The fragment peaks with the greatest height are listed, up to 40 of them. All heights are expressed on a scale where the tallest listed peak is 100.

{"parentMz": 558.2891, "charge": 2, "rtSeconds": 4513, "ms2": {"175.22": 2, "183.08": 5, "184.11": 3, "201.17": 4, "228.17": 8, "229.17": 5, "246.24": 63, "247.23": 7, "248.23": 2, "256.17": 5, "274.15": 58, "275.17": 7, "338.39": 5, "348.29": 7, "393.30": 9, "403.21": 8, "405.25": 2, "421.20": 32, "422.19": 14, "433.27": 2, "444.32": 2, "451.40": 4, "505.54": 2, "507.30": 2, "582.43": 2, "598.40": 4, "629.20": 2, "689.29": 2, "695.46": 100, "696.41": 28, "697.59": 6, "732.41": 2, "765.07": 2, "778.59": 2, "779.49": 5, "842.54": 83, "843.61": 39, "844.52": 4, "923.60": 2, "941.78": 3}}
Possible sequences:
  C(cam)IFPFLYR (confidence 99%)
Formula: C55H78N12O11S
Calculated mass: 1114.5634 Da
Error: +0.2 ppm
Intensity explained: 83%
Bonds covered: 6 of 7
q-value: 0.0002
Peak annotations:
y1 175.22
a2 246.24
b2-H2O 256.17
b2 274.15
y2 338.39
y5++ 348.29
a3 393.30
b3-H2O 403.21
b3 421.20
y3-H2O 433.27
y3 451.40
y4 598.40
y5 695.46
y5 iso1 696.41
y6 842.54
y6 iso1 843.61
b7-H2O 923.60

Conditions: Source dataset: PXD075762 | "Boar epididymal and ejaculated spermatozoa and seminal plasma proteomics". The sample was sourced from Sus scrofa domesticus. Conditions of this sample: strain: Pietrain; material: epididymal spermatozoa; health: mature fertile; fraction: gel band 15; extract: SDS extraction, SDS-PAGE in-gel tryptic digest. The protease used was trypsin. Which instrument and fragmentation? LTQ Orbitrap Velos and CID. Fragment masses are of low resolution, good to about 0.5 m/z.